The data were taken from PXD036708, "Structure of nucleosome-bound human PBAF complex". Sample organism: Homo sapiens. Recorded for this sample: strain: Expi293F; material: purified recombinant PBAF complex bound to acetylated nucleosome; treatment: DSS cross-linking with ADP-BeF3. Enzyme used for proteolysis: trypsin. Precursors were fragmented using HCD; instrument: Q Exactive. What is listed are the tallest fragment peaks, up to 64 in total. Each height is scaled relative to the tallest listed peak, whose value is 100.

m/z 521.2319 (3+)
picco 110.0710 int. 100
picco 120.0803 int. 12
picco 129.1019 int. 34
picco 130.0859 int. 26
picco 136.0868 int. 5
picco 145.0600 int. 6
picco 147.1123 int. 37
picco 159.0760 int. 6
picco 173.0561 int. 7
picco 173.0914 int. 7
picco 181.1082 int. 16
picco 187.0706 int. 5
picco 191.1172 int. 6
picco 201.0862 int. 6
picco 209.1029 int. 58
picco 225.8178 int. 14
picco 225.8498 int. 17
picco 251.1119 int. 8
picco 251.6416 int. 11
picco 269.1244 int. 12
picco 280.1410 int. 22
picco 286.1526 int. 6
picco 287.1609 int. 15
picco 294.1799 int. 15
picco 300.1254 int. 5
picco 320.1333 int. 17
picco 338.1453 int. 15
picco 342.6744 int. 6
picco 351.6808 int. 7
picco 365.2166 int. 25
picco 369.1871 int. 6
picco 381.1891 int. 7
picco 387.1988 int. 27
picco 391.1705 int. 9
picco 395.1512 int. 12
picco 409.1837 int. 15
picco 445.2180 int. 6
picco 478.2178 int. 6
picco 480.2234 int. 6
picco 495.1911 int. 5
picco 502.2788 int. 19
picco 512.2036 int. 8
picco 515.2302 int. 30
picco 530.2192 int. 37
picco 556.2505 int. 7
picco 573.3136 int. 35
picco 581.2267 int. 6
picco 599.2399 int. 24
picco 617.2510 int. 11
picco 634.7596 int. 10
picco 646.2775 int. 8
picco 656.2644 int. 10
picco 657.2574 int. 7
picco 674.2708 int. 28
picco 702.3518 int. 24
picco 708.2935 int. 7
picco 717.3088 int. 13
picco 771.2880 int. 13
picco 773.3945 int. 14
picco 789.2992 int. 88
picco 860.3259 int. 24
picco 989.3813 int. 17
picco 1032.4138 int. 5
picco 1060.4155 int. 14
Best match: EREDSGDAEAHAFK (confident)
Mods: none
Theoretical neutral mass: 1560.6805 Da
Matched intensity: 89%
From protein: Bromodomain-containing protein 7 (BRD7, Q9NPI1)
Residues: 275-288
Taxon: Homo sapiens
Ion assignments:
147.1123: y1
294.1799: y2
365.2166: y3
502.2788: y4
251.6416: y4++
573.3136: y5
287.1609: y5++
702.3518: y6
351.6808: y6++
773.3945: y7
387.1988: y7++
478.2178: y13+++
286.1526: b2
530.2192: b4
617.2510: b5
674.2708: b6
789.2992: b7
395.1512: b7++
860.3259: b8
989.3813: b9
495.1911: b9++
1060.4155: b10
599.2399: b11++
634.7596: b12++
708.2935: b13++
129.1019: y1-H2O
130.0859: y1-NH3
342.6744: y6-H2O++
269.1244: b2-NH3
512.2036: b4-H2O
300.1254: b5-H2O++
656.2644: b6-H2O
771.2880: b7-H2O
646.2775: a6
1032.4138: a10
515.2302: precursor-H2O+++
145.0600: SG internal
159.0760: DA-CO internal
173.0561: GD internal
173.0914: AE-CO internal
181.1082: AH-CO internal
187.0706: DA internal
201.0862: AE internal
209.1029: AH internal
280.1410: AHA internal
320.1333: EAH-H2O internal
338.1453: EAH internal
409.1837: AEAH internal
110.0710: immonium H
120.0803: immonium F